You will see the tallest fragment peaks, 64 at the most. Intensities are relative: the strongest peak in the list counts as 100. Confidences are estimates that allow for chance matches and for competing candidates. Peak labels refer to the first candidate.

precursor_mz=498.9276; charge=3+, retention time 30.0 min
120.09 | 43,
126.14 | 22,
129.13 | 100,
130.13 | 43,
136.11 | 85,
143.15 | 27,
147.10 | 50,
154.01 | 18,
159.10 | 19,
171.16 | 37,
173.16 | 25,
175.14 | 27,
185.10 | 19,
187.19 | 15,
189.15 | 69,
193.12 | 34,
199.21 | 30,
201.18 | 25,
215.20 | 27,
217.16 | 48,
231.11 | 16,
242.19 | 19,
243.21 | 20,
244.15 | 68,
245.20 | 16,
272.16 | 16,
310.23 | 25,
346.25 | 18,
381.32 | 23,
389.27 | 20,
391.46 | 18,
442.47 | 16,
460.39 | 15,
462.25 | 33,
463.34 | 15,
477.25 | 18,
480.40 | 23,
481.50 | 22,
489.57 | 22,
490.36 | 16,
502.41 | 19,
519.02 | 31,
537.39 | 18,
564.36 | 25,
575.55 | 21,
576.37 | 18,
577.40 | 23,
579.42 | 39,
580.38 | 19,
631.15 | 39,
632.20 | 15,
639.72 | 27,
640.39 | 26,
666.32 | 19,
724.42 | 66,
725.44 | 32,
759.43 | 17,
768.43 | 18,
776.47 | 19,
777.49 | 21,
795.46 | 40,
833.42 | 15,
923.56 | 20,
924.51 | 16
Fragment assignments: 129.13 y1-H2O, 136.11 Imm-Y, 147.10 y1, 189.15 a2, 199.21 b2-H2O, 217.16 b2, 310.23 y2, 346.25 b3, 381.32 y3, 462.25 y8++ or y4-H2O, 480.40 y4, 519.02 y9++, 537.39 y5, 575.55 y10++, 666.32 y6, 795.46 y7, 923.56 y8
Candidate sequences:
1) SEELLKEEGVAYK (secure, 99%)
PTMs: none | Calculated mass: 1493.7613 Da | Intensity explained: 36% | Backbone bonds with an ion: 11 of 12 | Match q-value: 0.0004 | Source protein: Dihydrolipoyl dehydrogenase (A0A913XU62) | Location: 407-419 | Protein's organism: Exaiptasia diaphana | Neutral mass: 1493.761 Da | Residues the ladder does not order: S1-E2

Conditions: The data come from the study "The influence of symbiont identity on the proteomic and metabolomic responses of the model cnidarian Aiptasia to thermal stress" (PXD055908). The origin of the sample is Exaiptasia diaphana. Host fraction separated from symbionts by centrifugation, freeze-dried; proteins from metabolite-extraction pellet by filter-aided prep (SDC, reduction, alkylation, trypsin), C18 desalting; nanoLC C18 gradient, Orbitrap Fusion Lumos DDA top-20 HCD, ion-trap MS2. The sample: material: host tissue fraction (symbionts removed). The digest was prepared with trypsin. Fragment spectra were generated by HCD and measured on Orbitrap Fusion Lumos. Fragment masses are of low resolution, good to about 0.5 m/z.